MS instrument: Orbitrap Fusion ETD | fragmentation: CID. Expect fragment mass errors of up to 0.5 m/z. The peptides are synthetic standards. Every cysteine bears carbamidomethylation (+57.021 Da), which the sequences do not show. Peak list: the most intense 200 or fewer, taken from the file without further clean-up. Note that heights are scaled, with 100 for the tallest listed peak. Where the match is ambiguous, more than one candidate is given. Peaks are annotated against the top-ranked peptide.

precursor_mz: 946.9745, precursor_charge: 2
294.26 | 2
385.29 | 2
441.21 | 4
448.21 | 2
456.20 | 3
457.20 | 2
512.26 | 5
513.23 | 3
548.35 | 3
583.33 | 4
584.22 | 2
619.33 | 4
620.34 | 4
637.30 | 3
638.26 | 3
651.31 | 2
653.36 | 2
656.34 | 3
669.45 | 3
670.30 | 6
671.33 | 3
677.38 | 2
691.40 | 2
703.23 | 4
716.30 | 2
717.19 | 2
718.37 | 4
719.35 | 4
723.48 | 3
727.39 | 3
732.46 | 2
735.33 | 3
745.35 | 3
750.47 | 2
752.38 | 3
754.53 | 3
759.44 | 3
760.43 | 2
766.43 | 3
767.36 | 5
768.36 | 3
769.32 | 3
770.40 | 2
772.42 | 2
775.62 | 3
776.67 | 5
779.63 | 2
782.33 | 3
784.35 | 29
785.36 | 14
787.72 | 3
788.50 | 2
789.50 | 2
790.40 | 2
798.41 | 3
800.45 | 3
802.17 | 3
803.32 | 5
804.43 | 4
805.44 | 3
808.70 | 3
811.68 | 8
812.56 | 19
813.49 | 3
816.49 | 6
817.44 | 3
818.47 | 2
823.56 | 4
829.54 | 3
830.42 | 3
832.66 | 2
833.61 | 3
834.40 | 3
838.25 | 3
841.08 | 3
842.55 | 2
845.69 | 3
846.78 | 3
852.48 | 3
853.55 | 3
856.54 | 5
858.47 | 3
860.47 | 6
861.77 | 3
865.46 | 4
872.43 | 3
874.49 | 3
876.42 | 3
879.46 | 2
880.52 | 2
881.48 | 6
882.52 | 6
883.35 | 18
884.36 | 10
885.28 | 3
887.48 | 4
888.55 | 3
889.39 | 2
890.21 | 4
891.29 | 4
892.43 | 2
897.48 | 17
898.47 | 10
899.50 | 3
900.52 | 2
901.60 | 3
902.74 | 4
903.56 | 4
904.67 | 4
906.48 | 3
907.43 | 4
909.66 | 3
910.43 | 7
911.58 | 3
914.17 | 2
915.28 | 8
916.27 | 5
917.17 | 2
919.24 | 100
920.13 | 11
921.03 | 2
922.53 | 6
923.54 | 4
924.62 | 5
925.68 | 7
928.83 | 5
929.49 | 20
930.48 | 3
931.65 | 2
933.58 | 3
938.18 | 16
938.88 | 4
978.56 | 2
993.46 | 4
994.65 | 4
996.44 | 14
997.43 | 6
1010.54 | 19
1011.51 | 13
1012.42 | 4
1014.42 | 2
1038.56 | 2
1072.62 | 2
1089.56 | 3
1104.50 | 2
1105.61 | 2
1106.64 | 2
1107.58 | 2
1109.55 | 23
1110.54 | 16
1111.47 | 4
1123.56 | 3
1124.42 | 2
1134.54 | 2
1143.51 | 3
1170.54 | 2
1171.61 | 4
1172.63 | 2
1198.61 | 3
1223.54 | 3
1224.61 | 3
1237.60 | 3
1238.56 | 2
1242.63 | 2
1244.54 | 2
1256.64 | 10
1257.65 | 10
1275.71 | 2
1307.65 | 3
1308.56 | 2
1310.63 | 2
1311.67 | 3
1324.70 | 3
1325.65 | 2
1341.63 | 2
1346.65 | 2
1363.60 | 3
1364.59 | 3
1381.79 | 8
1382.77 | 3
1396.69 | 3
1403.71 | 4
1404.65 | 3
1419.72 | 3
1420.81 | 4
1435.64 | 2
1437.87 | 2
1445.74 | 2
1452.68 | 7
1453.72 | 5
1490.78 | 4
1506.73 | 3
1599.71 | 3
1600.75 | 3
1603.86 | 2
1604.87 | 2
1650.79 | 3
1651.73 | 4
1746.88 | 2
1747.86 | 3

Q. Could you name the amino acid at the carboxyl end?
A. K = lysine.

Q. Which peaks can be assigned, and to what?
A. 441.21 [y3 +FFK], 512.26 [y4 +A], 583.33 [y5 +A], 670.30 [y6 +S], 897.48 [y8 +LN], 1010.54 [y9 +I], 1256.64 [y11 +FV], 1419.72 [y12 +Y], 1506.73 [y13 +S], 637.30 [b6], 883.35 [b8 +FV], 996.44 [b9 +I], 1223.54 [b11 +LN], 1310.63 [b12 +S], 1381.79 [b13 +A], 1452.68 [b14 +A], 1599.71 [b15 +F], 1746.88 [b16 +F], 879.46 [y8-H2O], 456.20 [b5-H2O], 1363.60 [b13-H2O], 1364.59 [b13-NH3], 1435.64 [b14-NH3], 784.35 [y7 or b7], 1109.55 [b10 or y10], 938.18 [precursor-H2O 2+], 584.22 [y5 isotope], 671.33 [y6 isotope], 884.36 [b8 isotope], 898.47 [y8 isotope], 997.43 [b9 isotope], 1011.51 [y9 isotope], 1224.61 [b11 isotope], 1257.65 [y11 isotope], 1382.77 [b13 isotope], 1453.72 [b14 isotope], 1600.75 [b15 isotope], 1747.86 [b16 isotope]

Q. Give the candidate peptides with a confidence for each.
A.
1) DPSSSYFVILNSAAFFK (confidence 99%)

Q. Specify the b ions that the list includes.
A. b6, b8, b9, b11, b12, b13, b14, b15 and b16.

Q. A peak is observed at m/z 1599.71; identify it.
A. m/z 1599.71 corresponds to b15, i.e. the first 15 residues (DPSSSYFVILNSAAF), charge 1+.

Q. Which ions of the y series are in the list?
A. y3, y4, y5, y6, y8, y9, y11, y12 and y13.